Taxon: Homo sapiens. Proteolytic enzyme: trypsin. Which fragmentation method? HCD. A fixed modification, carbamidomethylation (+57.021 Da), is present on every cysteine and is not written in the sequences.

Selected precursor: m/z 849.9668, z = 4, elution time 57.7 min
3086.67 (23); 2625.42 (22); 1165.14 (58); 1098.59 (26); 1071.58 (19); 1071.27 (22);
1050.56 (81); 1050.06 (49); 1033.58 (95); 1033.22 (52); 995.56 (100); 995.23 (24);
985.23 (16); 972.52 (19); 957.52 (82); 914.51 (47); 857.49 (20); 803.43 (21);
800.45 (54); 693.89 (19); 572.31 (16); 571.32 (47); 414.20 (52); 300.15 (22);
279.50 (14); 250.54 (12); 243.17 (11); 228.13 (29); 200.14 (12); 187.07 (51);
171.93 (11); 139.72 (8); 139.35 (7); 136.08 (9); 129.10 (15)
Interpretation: DALNIETAIKTKGVDEVTIVNILTNRSNAQR
Match probability: 60%
Also possible: anything else (prob. 40%)
Precursor neutral mass: 3395.838 Da
Identified fragments: b2 (187.07), b3 (300.15), b4 (414.20), y14^2 (800.45), y16^2 (914.51), y26^3 (957.52), y27^3 (995.23), y28^3 (1033.22), y19^2 (1050.06), y19^2 13C (1050.56)